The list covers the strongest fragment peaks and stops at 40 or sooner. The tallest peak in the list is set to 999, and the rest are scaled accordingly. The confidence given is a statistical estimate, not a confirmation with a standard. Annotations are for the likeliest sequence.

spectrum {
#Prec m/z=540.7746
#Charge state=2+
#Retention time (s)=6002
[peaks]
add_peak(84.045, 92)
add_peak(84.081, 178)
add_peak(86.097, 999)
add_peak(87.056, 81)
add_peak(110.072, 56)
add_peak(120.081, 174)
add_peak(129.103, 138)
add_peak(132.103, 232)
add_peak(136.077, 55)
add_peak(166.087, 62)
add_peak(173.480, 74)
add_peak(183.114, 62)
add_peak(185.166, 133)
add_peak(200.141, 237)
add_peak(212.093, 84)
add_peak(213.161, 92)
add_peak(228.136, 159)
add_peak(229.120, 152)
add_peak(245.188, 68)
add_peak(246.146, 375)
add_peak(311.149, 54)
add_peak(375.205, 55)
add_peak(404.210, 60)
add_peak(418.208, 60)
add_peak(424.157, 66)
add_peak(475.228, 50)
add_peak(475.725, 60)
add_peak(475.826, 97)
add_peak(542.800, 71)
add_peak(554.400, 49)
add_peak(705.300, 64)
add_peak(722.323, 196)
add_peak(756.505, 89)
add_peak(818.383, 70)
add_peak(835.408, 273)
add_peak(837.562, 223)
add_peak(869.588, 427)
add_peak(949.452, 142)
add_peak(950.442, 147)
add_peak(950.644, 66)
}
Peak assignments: 132.103: y1 +L; 246.146: y2 +N; 228.136: b2 +NL; 375.205: b3 +F; 722.323: b6 +EM(+15.99)A; 835.408: b7 +I; 949.452: b8 +N; 229.120: y2-NH3; 705.300: b6-NH3; 818.383: b7-NH3; 87.056: a1; 200.141: a2; 424.157: int FEM(+15.99); 84.045: imm. E-H2O; 86.097: imm. L/I; 120.081: imm. F
Candidate peptides:
1. NLFEM(+15.99)AINL, 0.99
PTMs: oxidation on M5; Theoretical neutral mass: 1079.5321 Da; Bond coverage: 5 of 8; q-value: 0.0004; Taxon: Homo sapiens; Residues the ladder does not order: N1-L2, E4-A6

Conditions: Taxonomy: Homo sapiens. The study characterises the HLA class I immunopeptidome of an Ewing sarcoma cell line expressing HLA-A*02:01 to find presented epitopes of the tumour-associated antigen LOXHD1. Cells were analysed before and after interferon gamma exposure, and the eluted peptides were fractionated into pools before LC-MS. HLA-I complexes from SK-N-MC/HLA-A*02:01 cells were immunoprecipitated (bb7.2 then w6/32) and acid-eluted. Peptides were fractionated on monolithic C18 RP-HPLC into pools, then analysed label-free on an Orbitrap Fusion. Recorded for this sample: run type: fraction series; strain: SK-N-MC expressing HLA-A*02:01; material: cells; health: Ewing sarcoma; treatment: interferon gamma; dose: 100 IU/mL; time: 24 h; extract: HLA class I peptides (bb7.2 immunoprecipitation); fraction: 8. The peptides were not produced by a protease digestion step. Spectra from Orbitrap Fusion, fragmentation method HCD.